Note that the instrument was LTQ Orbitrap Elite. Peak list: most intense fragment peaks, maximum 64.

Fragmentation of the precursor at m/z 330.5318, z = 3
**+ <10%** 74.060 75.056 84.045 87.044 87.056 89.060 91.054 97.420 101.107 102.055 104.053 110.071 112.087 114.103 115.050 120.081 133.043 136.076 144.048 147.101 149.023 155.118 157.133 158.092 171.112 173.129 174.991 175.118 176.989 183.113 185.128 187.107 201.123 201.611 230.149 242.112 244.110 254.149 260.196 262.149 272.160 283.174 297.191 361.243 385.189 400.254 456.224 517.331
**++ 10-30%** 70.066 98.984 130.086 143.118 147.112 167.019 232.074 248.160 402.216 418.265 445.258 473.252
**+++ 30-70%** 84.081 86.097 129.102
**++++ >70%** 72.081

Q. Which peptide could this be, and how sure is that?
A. KIC(cam)AVGLTK - 99%

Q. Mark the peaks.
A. 147.112 y1, 74.060 y1++, 248.160 y2, 361.243 y3, 418.265 y4, 517.331 y5, 402.216 b3, 201.611 b3++, 473.252 b4, 129.102 y1-H2O, 130.086 y1-NH3, 230.149 y2-H2O, 400.254 y4-H2O, 201.123 y4-NH3++, 385.189 b3-NH3, 456.224 b4-NH3, 101.107 a1, 445.258 a4, 143.118 internal AV-CO, 171.112 internal AV, 232.074 internal C(cam)A, 254.149 internal GLT-H2O, 272.160 internal GLT, 72.081 imm(V), 84.081 imm(K-NH3), 86.097 imm(L/I), 133.043 imm(C(cam))

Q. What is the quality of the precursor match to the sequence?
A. Error in ppm: -0.4 (calculated m/z 330.5319).

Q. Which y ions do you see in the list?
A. y1, y2, y3, y4 and y5.